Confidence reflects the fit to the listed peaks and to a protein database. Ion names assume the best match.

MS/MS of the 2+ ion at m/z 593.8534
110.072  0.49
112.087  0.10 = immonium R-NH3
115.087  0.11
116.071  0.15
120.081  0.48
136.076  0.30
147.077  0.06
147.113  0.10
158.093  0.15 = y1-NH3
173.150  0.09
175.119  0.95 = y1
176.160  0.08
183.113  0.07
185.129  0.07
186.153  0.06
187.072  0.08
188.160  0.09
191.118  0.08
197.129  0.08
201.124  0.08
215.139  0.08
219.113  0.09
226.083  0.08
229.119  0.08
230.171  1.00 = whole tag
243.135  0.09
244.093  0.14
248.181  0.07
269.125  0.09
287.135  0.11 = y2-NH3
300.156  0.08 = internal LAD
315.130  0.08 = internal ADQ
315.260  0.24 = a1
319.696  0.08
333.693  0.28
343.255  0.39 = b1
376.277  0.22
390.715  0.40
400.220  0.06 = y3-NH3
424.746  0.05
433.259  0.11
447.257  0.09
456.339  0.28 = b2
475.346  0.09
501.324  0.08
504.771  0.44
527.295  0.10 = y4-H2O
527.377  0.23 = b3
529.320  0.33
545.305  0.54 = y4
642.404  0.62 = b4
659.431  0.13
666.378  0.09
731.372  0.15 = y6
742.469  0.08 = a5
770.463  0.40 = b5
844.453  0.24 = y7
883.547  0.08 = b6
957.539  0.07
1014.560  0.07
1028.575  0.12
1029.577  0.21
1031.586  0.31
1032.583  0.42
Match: [TMT6plex]-LLADQLER
Match confidence: 0.99
Mods: a TMT 6/10/11-plex tag on the N-terminus
Precursor error: +0.2 ppm
Backbone bonds with an ion: 7 of 7

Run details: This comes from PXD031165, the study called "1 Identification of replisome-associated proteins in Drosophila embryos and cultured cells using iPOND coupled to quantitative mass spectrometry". The sample originates from Drosophila melanogaster. Digestion of the proteins employed trypsin. These are HCD spectra.